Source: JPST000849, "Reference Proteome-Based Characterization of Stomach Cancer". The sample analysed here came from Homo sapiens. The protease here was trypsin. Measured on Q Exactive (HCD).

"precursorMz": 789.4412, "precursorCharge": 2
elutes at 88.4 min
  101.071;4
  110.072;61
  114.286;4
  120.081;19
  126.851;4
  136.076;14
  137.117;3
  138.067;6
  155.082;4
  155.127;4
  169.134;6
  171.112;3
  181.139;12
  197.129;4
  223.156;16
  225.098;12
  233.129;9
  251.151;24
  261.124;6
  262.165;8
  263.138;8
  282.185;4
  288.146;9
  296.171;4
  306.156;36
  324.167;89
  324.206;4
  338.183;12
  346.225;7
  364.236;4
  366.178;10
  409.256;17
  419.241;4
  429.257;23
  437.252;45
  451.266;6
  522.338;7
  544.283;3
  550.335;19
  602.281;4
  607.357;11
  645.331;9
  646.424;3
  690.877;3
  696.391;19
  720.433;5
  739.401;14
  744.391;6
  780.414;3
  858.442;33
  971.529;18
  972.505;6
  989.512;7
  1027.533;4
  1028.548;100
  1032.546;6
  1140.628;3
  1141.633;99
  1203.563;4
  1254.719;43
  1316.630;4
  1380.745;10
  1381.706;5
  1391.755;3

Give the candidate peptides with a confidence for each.
VSHLLGINVTDFTR[+6.0201] (99%)

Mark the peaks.
110.072: immonium H | 120.081: immonium F | 171.112: LG internal | 181.139: y1 | 223.156: HL-28 internal | 225.098: SH internal | 251.151: HL internal | 282.185: y2 | 296.171: a3 | 306.156: b3-18 | 324.167: b3 | 338.183: SHL internal | 364.236: HLL internal | 409.256: a4 | 419.241: b4-18 | 429.257: y3 | 437.252: b4 | 451.266: SHLL internal | 522.338: a5 | 544.283: y4 | 550.335: b5 | 607.357: b6 | 645.331: y5 | 696.391: y12^2 | 858.442: y7 | 971.529: y8 | 1028.548: y9 | 1141.633: y10 | 1254.719: y11

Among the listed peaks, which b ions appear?
b3, b4, b5 and b6.

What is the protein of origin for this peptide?
Myosin-9 (MYH9, P35579), residues 374 to 387.